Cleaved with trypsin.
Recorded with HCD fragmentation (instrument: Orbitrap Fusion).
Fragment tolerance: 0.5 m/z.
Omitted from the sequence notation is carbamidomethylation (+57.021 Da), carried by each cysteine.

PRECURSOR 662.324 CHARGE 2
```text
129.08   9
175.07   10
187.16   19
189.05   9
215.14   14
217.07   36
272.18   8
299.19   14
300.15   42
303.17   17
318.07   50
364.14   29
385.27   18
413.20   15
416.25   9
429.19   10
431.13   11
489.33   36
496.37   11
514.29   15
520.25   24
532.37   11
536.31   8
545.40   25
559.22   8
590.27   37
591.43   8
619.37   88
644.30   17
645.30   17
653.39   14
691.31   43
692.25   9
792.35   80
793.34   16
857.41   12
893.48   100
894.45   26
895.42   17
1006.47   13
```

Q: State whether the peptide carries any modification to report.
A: No, nothing to report.

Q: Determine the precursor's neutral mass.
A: Applying (m/z − 1.00728) × 2 yields 1322.633 Da.

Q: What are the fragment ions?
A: 175.07: y1, 189.05: a2, 217.07: b2, 300.15: b3-H2O, 303.17: y2, 318.07: b3, 413.20: b4-H2O, 431.13: b4, 489.33: y4, 514.29: b5-H2O, 532.37: b5, 545.40: y10-H2O 2+, 590.27: y5, 591.43: y5 M+1, 653.39: precursor-H2O 2+, 691.31: y6, 692.25: y6 M+1, 792.35: y7, 793.34: y7 M+1, 893.48: y8, 894.45: y8 M+1, 1006.47: y9

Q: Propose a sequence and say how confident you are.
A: TDTLTTTTGEQR (confidence 0.99)